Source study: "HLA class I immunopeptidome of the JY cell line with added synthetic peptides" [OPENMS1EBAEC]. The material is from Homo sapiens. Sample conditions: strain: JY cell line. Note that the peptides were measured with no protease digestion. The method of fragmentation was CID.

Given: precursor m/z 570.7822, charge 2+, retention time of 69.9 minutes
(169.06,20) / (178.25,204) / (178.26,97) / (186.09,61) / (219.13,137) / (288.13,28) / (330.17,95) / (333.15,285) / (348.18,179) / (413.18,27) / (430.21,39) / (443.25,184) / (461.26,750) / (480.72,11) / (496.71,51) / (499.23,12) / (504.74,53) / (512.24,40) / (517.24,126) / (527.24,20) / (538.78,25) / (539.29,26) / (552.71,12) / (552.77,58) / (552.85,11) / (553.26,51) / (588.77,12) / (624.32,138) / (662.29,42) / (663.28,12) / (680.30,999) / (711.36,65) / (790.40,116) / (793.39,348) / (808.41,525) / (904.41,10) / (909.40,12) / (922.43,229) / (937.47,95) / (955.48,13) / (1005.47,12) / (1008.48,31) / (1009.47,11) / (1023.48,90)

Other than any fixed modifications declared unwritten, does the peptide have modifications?
No, nothing to report.

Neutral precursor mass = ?
The neutral mass is 1139.550 Da, from (m/z − 1.00728) × 2.

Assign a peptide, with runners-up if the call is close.
GQFPSYLETV, 99%

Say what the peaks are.
b2-NH3: 169.06
b2: 186.09
y2: 219.13
y3-H2O: 330.17
b3: 333.15
y3: 348.18
b4-NH3: 413.18
b4: 430.21
y4-H2O: 443.25
y4: 461.26
b5-H2O: 499.23
b5: 517.24
y5: 624.32
b6-H2O: 662.29
b6: 680.30
y6: 711.36
y7-H2O: 790.40
b7: 793.39
y7: 808.41
b8-H2O: 904.41
b8: 922.43
y8-H2O: 937.47
y8: 955.48
b9-H2O: 1005.47
b9: 1023.48

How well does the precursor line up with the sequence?
Calculation gives m/z 570.7822, hence an error of 0.0 ppm.

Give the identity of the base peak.
The signal at m/z 680.30 corresponds to b6, namely the first 6 residues (GQFPSY), charge 1+.

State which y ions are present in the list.
y2, y3, y4, y5, y6, y7 and y8.

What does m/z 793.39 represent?
Ion b7 is the peak at m/z 793.39: the first 7 residues (GQFPSYL), charge 1+.